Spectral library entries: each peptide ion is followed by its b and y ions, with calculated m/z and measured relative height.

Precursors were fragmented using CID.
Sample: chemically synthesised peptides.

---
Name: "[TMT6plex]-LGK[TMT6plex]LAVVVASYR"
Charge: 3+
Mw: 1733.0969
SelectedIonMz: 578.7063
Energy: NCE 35
m_z: [175.119, 338.182, 343.254, 347.698, 379.270, 400.276, 425.214, 435.812, 471.331, 496.251, 520.865, 570.399, 595.320, 619.934, 655.452, 667.922, 694.388, 696.432, 698.968, 757.534, 780.500, 793.457, 864.494, 977.578, 1040.723]
y: [70, 35, 105, 12, 244, 46, 46, 337, 999, 116, 604, 627, 209, 534, 685, 46, 337, 755, 197, 46, 58, 267, 174, 81, 12]
label: ["y1+", "y2+", "b1+", "y6++", "b3++", "b2+", "y3+", "b4++", "b5++", "y4+", "b6++", "b7++", "y5+", "b8++", "b9++", "y10++", "y6+", "y11++", "b10++", "b3+", "b11++", "y7+", "y8+", "y9+", "b6+"]

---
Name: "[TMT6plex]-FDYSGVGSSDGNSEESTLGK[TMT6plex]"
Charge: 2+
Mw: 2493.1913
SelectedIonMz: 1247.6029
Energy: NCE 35
m_z: [376.276, 377.239, 433.297, 492.266, 546.381, 625.825, 647.429, 655.329, 683.338, 734.461, 742.361, 799.382, 863.504, 876.926, 898.451, 955.472, 992.546, 1001.974, 1042.504, 1059.487, 1079.578, 1129.536, 1193.621, 1250.643, 1365.670, 1415.628, 1452.702, 1502.660, 1539.734, 1596.755, 1631.702, 1695.823, 1752.845, 1760.745, 1839.877, 1847.777, 1948.825]
y: [93, 40, 360, 999, 200, 27, 146, 240, 13, 506, 360, 519, 266, 27, 546, 266, 93, 40, 240, 67, 226, 173, 813, 80, 146, 146, 213, 80, 107, 506, 107, 53, 133, 173, 80, 53, 40]
label: ["y1+", "b1+", "y2+", "b2+", "y3+", "y10++", "y4+", "b3+", "y11++", "y5+", "b4+", "b5+", "y6+", "y16++", "b6+", "b7+", "y7+", "y18++", "b8+", "y19++", "y8+", "b9+", "y9+", "y10+", "y11+", "b12+", "y12+", "b13+", "y13+", "y14+", "b14+", "y15+", "y16+", "b15+", "y17+", "b16+", "b17+"]

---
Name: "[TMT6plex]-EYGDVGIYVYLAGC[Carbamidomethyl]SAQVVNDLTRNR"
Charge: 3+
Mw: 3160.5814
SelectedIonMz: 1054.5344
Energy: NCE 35
m_z: [330.201, 359.213, 387.714, 494.270, 522.276, 579.298, 607.834, 643.352, 659.395, 686.868, 694.325, 766.884, 774.422, 793.393, 795.394, 830.913, 850.414, 887.455, 888.465, 963.498, 968.987, 987.533, 1018.521, 1100.052, 1126.562, 1156.594, 1185.105, 1225.630, 1234.639, 1285.697, 1292.153, 1320.664, 1372.729, 1388.694, 1402.195, 1437.221, 1494.242, 1501.778, 1572.815, 1629.836, 1789.867, 1876.899, 1947.936]
y: [100, 70, 20, 40, 70, 30, 10, 50, 180, 10, 529, 20, 30, 70, 60, 30, 180, 40, 30, 310, 40, 30, 220, 100, 180, 60, 210, 250, 999, 20, 40, 190, 10, 130, 480, 70, 130, 90, 180, 30, 20, 20, 10]
label: ["y5++", "b1+", "y6++", "y8++", "b2+", "b3+", "y10++", "y11++", "y5+", "y12++", "b4+", "y13++", "y6+", "b5+", "y14++", "y15++", "b6+", "y16++", "y7+", "b7+", "y17++", "y8+", "y18++", "y19++", "b8+", "y20++", "y21++", "b9+", "y22++", "y11+", "y23++", "y24++", "y12+", "b10+", "y25++", "b24++", "b25++", "b11+", "b12+", "b13+", "b14+", "b15+", "b16+"]

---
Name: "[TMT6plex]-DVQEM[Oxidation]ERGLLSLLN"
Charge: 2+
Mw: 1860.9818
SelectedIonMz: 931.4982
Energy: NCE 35
m_z: [345.197, 444.266, 572.324, 652.329, 701.367, 708.871, 752.387, 808.929, 848.402, 865.471, 885.552, 977.445, 1161.630, 1517.799]
y: [143, 48, 48, 48, 143, 190, 190, 571, 95, 999, 95, 95, 48, 48]
label: ["b1+", "b2+", "b3+", "b9++", "b4+", "b10++", "b11++", "b12++", "b5+", "b13++", "y8+", "b6+", "y10+", "y13+"]

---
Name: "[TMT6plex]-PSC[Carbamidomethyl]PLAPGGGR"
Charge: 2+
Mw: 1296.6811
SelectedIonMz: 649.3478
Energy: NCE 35
m_z: [289.162, 327.223, 346.183, 414.255, 443.236, 486.240, 514.273, 574.286, 627.357, 671.338, 724.410, 784.422, 855.460, 884.441, 971.473, 1009.534, 1066.555, 1123.577]
y: [10, 10, 20, 120, 400, 10, 140, 370, 330, 30, 619, 420, 999, 170, 130, 40, 20, 140]
label: ["y3+", "b1+", "y4+", "b2+", "y5+", "y10++", "y6+", "b3+", "y7+", "b4+", "y8+", "b5+", "b6+", "y9+", "y10+", "b8+", "b9+", "b10+"]

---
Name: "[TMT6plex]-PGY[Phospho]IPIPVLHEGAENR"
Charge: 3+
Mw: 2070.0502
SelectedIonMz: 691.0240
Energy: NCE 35
m_z: [289.162, 406.686, 418.204, 463.228, 489.242, 512.762, 546.263, 561.289, 627.274, 666.357, 675.306, 698.883, 740.358, 763.404, 791.915, 812.365, 827.434, 837.411, 872.925, 891.955, 925.449, 948.977, 950.495, 1024.517, 1121.570, 1146.616, 1259.700]
y: [80, 90, 10, 120, 20, 20, 190, 999, 50, 20, 180, 30, 360, 110, 30, 290, 30, 20, 10, 190, 150, 30, 959, 30, 210, 40, 50]
label: ["y2+", "y7++", "y3+", "y8++", "y4+", "y9++", "y5+", "y10++", "b3+", "y12++", "y6+", "b10++", "b4+", "b11++", "b12++", "y7+", "b13++", "b5+", "y15++", "b14++", "y8+", "b15++", "b6+", "y9+", "y10+", "b8+", "b9+"]

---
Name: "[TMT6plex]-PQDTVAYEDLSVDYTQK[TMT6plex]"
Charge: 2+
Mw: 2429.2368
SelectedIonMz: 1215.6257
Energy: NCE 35
m_z: [376.276, 455.282, 504.334, 570.308, 605.382, 671.356, 768.445, 770.425, 841.462, 883.472, 982.541, 988.489, 1004.525, 1052.518, 1069.573, 1133.568, 1182.657, 1248.595, 1297.684, 1361.679, 1426.726, 1448.711, 1547.779, 1589.790, 1660.827, 1662.806, 1759.895, 1825.869, 1860.943, 1926.917, 1975.970]
y: [114, 94, 125, 905, 166, 323, 999, 468, 510, 385, 166, 10, 354, 21, 375, 343, 884, 926, 323, 270, 270, 125, 73, 323, 395, 635, 83, 83, 448, 31, 52]
label: ["y1+", "b2+", "y2+", "b3+", "y3+", "b4+", "y4+", "b5+", "b6+", "y5+", "y6+", "y15++", "b7+", "y16++", "y7+", "b8+", "y8+", "b9+", "y9+", "b10+", "y10+", "b11+", "b12+", "y11+", "y12+", "b13+", "y13+", "b14+", "y14+", "b15+", "y15+"]

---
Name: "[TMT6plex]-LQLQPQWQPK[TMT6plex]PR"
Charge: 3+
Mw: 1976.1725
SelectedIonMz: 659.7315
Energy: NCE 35
m_z: [272.172, 315.218, 343.254, 363.745, 427.774, 471.313, 520.814, 584.397, 629.430, 633.369, 697.399, 712.456, 726.482, 753.941, 809.508, 817.970, 853.511, 854.541, 902.038, 937.567, 1040.620, 1123.646, 1168.679, 1251.705, 1265.732, 1506.874]
y: [60, 270, 490, 210, 10, 280, 120, 210, 60, 999, 90, 949, 559, 150, 180, 160, 60, 210, 110, 240, 130, 20, 10, 60, 230, 20]
label: ["y2+", "y3++", "b1+", "y4++", "y5++", "b2+", "y6++", "b3+", "y3+", "y8++", "y9++", "b4+", "y4+", "y10++", "b5+", "y11++", "b10++", "y5+", "b11++", "b6+", "y6+", "b7+", "y7+", "b8+", "y8+", "y10+"]

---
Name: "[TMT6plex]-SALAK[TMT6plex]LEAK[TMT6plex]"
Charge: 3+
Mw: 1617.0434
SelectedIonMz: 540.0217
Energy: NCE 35
m_z: [317.202, 376.276, 388.239, 447.313, 465.313, 501.323, 521.855, 523.852, 559.371, 572.361, 576.355, 586.376, 615.913, 621.895, 651.431, 689.440, 929.618, 1042.703, 1046.697, 1117.734, 1171.745, 1230.819, 1242.782, 1301.856]
y: [200, 310, 260, 909, 999, 330, 619, 270, 519, 430, 470, 999, 509, 280, 669, 460, 20, 20, 30, 20, 30, 20, 10, 10]
label: ["b1+", "y1+", "b2+", "y2+", "b5++", "b3+", "b6++", "y5++", "y6++", "b4+", "y3+", "b7++", "y7++", "b8++", "y8++", "y4+", "b5+", "b6+", "y5+", "y6+", "b7+", "y7+", "b8+", "y8+"]